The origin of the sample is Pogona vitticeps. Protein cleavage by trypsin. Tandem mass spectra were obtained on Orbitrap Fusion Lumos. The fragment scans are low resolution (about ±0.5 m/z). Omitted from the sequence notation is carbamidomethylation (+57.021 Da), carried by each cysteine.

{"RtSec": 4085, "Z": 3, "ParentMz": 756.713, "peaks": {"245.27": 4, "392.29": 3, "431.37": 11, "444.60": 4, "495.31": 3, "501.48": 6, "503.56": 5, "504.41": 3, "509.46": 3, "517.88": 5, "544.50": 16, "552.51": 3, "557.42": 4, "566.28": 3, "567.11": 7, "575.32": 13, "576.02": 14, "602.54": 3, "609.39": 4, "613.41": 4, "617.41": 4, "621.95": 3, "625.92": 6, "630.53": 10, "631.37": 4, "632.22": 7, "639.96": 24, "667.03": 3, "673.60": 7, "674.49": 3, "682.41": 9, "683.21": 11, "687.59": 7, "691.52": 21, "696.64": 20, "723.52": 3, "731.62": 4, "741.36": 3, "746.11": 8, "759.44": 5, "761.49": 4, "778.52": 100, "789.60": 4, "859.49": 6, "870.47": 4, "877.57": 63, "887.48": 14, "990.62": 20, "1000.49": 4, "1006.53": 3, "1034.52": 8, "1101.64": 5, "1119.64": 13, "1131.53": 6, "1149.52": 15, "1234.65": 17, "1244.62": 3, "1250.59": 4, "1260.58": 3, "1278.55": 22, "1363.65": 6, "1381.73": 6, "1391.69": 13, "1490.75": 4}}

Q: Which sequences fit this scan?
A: SRKEEQEFDELVSFIQQR (98%)

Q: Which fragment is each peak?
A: {"y3": 431.37, "b8++": 517.88, "y4": 544.50, "b9-H2O++": 566.28, "b9++": 575.32, "b10++": 639.96, "y11-H2O++": 682.41, "y5 or y11++": 691.52, "b11++": 696.64, "b6-NH3": 741.36, "b12++": 746.11, "y6-NH3": 761.49, "y6": 778.52, "b13++": 789.60, "b7-NH3": 870.47, "y7": 877.57, "b7": 887.48, "y8": 990.62, "a8": 1006.53, "b8": 1034.52, "y9-H2O": 1101.64, "y9": 1119.64, "b9-H2O": 1131.53, "b9": 1149.52, "y10": 1234.65, "b10-H2O": 1260.58, "b10": 1278.55, "y11": 1381.73, "b11": 1391.69, "b12": 1490.75}

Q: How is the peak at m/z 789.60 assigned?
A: The peak at m/z 789.60 is b13++: the first 13 residues (SRKEEQEFDELVS), charge 2+.

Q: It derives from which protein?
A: Titin (TTN, A0ABM5EUM0), residues 9824 to 9841.

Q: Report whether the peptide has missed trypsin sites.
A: Missed sites: 2, after R2 and K3.